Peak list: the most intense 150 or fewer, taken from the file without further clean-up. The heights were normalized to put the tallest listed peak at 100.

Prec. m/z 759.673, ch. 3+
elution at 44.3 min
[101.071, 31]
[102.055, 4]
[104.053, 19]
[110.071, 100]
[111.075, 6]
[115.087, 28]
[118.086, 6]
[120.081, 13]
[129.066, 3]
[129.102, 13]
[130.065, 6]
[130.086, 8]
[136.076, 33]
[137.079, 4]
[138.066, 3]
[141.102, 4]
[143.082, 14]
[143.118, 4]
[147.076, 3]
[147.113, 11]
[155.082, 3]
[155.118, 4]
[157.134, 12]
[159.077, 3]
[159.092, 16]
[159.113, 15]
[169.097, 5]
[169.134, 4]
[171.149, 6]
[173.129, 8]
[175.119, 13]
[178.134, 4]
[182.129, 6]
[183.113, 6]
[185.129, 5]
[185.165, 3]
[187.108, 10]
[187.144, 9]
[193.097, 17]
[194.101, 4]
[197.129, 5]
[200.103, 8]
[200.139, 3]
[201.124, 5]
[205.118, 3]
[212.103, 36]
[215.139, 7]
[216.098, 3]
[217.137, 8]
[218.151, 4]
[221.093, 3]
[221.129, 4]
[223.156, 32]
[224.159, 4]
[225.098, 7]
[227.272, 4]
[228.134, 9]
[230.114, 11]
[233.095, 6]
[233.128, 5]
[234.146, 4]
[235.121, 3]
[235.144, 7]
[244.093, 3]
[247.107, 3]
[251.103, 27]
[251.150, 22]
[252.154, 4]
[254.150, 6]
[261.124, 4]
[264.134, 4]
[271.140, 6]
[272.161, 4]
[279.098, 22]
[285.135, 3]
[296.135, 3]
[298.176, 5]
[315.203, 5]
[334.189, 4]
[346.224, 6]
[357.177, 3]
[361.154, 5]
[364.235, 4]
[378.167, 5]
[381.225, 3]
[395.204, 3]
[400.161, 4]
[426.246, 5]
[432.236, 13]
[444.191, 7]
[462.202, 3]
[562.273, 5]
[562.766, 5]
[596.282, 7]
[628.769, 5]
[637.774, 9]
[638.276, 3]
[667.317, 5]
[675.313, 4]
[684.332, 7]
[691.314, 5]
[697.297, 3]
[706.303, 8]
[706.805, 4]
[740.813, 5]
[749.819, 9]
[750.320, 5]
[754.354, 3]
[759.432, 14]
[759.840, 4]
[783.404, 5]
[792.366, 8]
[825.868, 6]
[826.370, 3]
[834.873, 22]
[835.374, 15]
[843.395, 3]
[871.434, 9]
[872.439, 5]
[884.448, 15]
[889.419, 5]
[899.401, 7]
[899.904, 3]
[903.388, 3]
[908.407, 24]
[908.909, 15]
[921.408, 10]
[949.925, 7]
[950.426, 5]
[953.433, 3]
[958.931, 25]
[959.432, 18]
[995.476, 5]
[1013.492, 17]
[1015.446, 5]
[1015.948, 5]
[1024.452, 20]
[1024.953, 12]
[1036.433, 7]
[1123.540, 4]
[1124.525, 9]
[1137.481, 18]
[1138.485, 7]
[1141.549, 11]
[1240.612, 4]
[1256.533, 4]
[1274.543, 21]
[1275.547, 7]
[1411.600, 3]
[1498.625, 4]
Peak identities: 175.119 y1, 432.236 y3, 691.314 y6, 792.366 y7, 921.408 y8, 1036.433 y9, 1137.481 y10, 1274.543 y11, 637.774 y11++, 1411.600 y12, 706.303 y12++, 1498.625 y13, 749.819 y13++, 834.873 y15++, 908.407 y16++, 958.931 y17++, 1024.452 y18++, 230.114 b2, 361.154 b3, 462.202 b4, 903.388 y8-H2O, 1256.533 y11-H2O, 628.769 y11-H2O++, 697.297 y12-H2O++, 740.813 y13-H2O++, 825.868 y15-H2O++, 899.401 y16-H2O++, 949.925 y17-H2O++, 1015.446 y18-H2O++, 212.103 b2-H2O, 444.191 b4-H2O, 159.077 internal TG, 173.129 internal IS-CO, 183.113 internal IS-H2O, 201.124 internal IS, 225.098 internal SH, 233.095 internal MT, 395.204 internal GISH, 102.055 Imm-E, 104.053 Imm-M, 110.071 Imm-H, 120.081 Imm-F, 159.092 Imm-W, 111.075 Imm-H isotope, 638.276 y11++ isotope, 706.805 y12++ isotope, 750.320 y13++ isotope, 826.370 y15-H2O++ isotope, 835.374 y15++ isotope, 899.904 y16-H2O++ isotope, 908.909 y16++ isotope, 950.426 y17-H2O++ isotope, 959.432 y17++ isotope, 1015.948 y18-H2O++ isotope, 1024.953 y18++ isotope, 1138.485 y10 isotope, 1275.547 y11 isotope
ID: (+43.01)-SVMTFGISHHTDETGSDAWR (prob. 90%)
Chemical formula: C96H141N29O34S; Explained intensity: 47%; Backbone bonds with an ion: 14 of 19; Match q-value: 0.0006; Observed mass: 2275.997 Da

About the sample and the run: The enzyme used for digestion was trypsin. Fragmentation method: HCD.